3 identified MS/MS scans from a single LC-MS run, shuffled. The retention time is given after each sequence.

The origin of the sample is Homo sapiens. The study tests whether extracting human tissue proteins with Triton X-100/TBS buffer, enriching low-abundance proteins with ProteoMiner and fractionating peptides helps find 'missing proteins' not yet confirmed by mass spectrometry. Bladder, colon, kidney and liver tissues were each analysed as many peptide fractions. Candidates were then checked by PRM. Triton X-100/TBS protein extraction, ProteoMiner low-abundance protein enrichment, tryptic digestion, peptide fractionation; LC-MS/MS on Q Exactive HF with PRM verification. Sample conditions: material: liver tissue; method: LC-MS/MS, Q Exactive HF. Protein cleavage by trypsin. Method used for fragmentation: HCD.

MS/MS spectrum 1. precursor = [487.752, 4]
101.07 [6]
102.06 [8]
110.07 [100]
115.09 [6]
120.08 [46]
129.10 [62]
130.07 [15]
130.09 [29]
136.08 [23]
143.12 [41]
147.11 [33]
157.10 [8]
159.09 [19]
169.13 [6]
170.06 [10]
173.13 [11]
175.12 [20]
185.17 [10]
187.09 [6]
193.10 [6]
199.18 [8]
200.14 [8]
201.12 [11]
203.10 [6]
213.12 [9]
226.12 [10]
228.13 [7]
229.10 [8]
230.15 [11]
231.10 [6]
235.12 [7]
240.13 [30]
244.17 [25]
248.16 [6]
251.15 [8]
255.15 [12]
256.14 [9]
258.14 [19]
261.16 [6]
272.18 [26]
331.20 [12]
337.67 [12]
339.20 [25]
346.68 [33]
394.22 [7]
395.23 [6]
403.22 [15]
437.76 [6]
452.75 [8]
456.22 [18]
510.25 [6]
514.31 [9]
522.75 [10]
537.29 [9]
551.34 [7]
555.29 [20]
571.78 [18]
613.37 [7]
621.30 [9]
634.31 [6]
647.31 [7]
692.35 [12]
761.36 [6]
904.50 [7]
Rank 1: [Acetyl]-RGAEVHLVPWNHDFTK 0.99
Assignments:
101.07 [6] [?]
102.06 [8] [immonium E]
110.07 [100] [immonium H]
115.09 [6] [?]
120.08 [46] [immonium F]
129.10 [62] [y_1-H2O]
130.07 [15] [?]
130.09 [29] [y_1-NH3]
136.08 [23] [?]
143.12 [41] [?]
147.11 [33] [y_1]
157.10 [8] [?]
159.09 [19] [immonium W]
169.13 [6] [?]
170.06 [10] [?]
173.13 [11] [?]
175.12 [20] [?]
185.17 [10] [?]
187.09 [6] [?]
193.10 [6] [?]
199.18 [8] [?]
200.14 [8] [?]
201.12 [11] [?]
203.10 [6] [?]
213.12 [9] [?]
226.12 [10] [?]
228.13 [7] [?]
229.10 [8] [?]
230.15 [11] [y_2-H2O]
231.10 [6] [?]
235.12 [7] [?]
240.13 [30] [?]
244.17 [25] [?]
248.16 [6] [y_2]
251.15 [8] [int(HL)]
255.15 [12] [?]
256.14 [9] [b_2]
258.14 [19] [?]
261.16 [6] [?]
272.18 [26] [?]
331.20 [12] [?]
337.67 [12] [b_6-H2O++]
339.20 [25] [?]
346.68 [33] [b_6++]
394.22 [7] [b_7-H2O++]
395.23 [6] [y_3]
403.22 [15] [b_7++]
437.76 [6] [?]
452.75 [8] [b_8++]
456.22 [18] [b_4]
510.25 [6] [y_4]
514.31 [9] [?]
522.75 [10] [y_8++]
537.29 [9] [?]
551.34 [7] [?]
555.29 [20] [b_5]
571.78 [18] [?]
613.37 [7] [?]
621.30 [9] [?]
634.31 [6] [?]
647.31 [7] [y_5]
692.35 [12] [b_6]
761.36 [6] [y_6]
904.50 [7] [b_8]
Retention time: 49.6 min

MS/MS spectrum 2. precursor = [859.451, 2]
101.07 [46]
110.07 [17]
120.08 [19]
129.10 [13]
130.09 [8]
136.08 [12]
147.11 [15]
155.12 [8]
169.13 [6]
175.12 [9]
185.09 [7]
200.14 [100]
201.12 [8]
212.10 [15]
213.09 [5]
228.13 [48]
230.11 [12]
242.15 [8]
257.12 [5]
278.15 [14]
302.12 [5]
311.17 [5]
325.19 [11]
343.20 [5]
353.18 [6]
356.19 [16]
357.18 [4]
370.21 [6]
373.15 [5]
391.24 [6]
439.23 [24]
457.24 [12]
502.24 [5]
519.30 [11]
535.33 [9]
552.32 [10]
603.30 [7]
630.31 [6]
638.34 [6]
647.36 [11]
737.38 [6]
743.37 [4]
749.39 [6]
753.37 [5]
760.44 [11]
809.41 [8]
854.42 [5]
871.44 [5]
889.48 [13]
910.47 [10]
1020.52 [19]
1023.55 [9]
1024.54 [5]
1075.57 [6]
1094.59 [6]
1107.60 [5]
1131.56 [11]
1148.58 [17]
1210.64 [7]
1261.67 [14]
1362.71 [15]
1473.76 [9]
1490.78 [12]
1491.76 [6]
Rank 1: [Carbamyl]-AIQTLQMELQQIMK 0.99
Assignments:
101.07 [46] [immonium Q]
110.07 [17] [?]
120.08 [19] [?]
129.10 [13] [y_1-H2O]
130.09 [8] [y_1-NH3]
136.08 [12] [?]
147.11 [15] [y_1]
155.12 [8] [?]
169.13 [6] [?]
175.12 [9] [?]
185.09 [7] [?]
200.14 [100] [a_2]
201.12 [8] [?]
212.10 [15] [int(QT-H2O)]
213.09 [5] [?]
228.13 [48] [b_2]
230.11 [12] [int(QT)]
242.15 [8] [int(IQ)]
257.12 [5] [int(QQ)]
278.15 [14] [y_2]
302.12 [5] [?]
311.17 [5] [?]
325.19 [11] [int(IQT-H2O)]
343.20 [5] [int(IQT)]
353.18 [6] [?]
356.19 [16] [b_3]
357.18 [4] [?]
370.21 [6] [int(LQQ)]
373.15 [5] [?]
391.24 [6] [y_3]
439.23 [24] [b_4-H2O]
457.24 [12] [b_4]
502.24 [5] [int(LQME)]
519.30 [11] [y_4]
535.33 [9] [?]
552.32 [10] [b_5-H2O]
603.30 [7] [?]
630.31 [6] [?]
638.34 [6] [?]
647.36 [11] [y_5]
737.38 [6] [y_12-NH3++]
743.37 [4] [?]
749.39 [6] [?]
753.37 [5] [?]
760.44 [11] [y_6]
809.41 [8] [?]
854.42 [5] [?]
871.44 [5] [?]
889.48 [13] [y_7]
910.47 [10] [?]
1020.52 [19] [y_8]
1023.55 [9] [?]
1024.54 [5] [?]
1075.57 [6] [?]
1094.59 [6] [?]
1107.60 [5] [?]
1131.56 [11] [y_9-NH3]
1148.58 [17] [y_9]
1210.64 [7] [?]
1261.67 [14] [y_10]
1362.71 [15] [y_11]
1473.76 [9] [y_12-NH3]
1490.78 [12] [y_12]
1491.76 [6] [?]
Retention time: 90.4 min

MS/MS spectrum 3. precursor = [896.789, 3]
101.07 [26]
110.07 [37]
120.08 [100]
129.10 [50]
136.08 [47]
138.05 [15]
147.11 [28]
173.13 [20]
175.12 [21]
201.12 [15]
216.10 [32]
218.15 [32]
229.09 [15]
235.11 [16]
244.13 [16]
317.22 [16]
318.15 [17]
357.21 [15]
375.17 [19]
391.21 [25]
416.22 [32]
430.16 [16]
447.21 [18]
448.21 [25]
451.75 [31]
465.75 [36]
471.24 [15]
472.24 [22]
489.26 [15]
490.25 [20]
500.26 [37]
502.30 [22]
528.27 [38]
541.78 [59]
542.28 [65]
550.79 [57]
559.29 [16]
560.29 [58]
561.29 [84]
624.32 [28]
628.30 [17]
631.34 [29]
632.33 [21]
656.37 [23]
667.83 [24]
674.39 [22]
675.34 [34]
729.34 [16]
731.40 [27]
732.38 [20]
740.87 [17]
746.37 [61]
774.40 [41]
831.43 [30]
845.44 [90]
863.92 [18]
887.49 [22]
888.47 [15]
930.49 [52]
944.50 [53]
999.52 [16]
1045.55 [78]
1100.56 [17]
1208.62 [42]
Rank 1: [Carbamyl]-PIHHFVGVSTFSQYTVVDENAVAK 0.99
Assignments:
101.07 [26] [immonium Q]
110.07 [37] [immonium H]
120.08 [100] [immonium F]
129.10 [50] [y_1-H2O]
136.08 [47] [immonium Y]
138.05 [15] [?]
147.11 [28] [y_1]
173.13 [20] [?]
175.12 [21] [?]
201.12 [15] [y_2-NH3]
216.10 [32] [int(SQ)]
218.15 [32] [y_2]
229.09 [15] [?]
235.11 [16] [int(FS)]
244.13 [16] [int(GVS)]
317.22 [16] [y_3]
318.15 [17] [?]
357.21 [15] [?]
375.17 [19] [?]
391.21 [25] [b_3]
416.22 [32] [b_7++]
430.16 [16] [int(DENA)]
447.21 [18] [?]
448.21 [25] [?]
451.75 [31] [?]
465.75 [36] [b_8++]
471.24 [15] [?]
472.24 [22] [?]
489.26 [15] [?]
490.25 [20] [?]
500.26 [37] [b_9-H2O++]
502.30 [22] [y_5]
528.27 [38] [b_4]
541.78 [59] [?]
542.28 [65] [?]
550.79 [57] [b_10-H2O++]
559.29 [16] [?]
560.29 [58] [?]
561.29 [84] [?]
624.32 [28] [b_11-H2O++]
628.30 [17] [?]
631.34 [29] [y_6]
632.33 [21] [?]
656.37 [23] [?]
667.83 [24] [b_12-H2O++]
674.39 [22] [?]
675.34 [34] [b_5]
729.34 [16] [y_7-NH3]
731.40 [27] [?]
732.38 [20] [?]
740.87 [17] [b_13++]
746.37 [61] [y_7]
774.40 [41] [b_6]
831.43 [30] [b_7]
845.44 [90] [y_8]
863.92 [18] [b_15-H2O++]
887.49 [22] [?]
888.47 [15] [?]
930.49 [52] [b_8]
944.50 [53] [y_9]
999.52 [16] [b_9-H2O]
1045.55 [78] [y_10]
1100.56 [17] [b_10-H2O]
1208.62 [42] [y_11]
Retention time: 77.5 min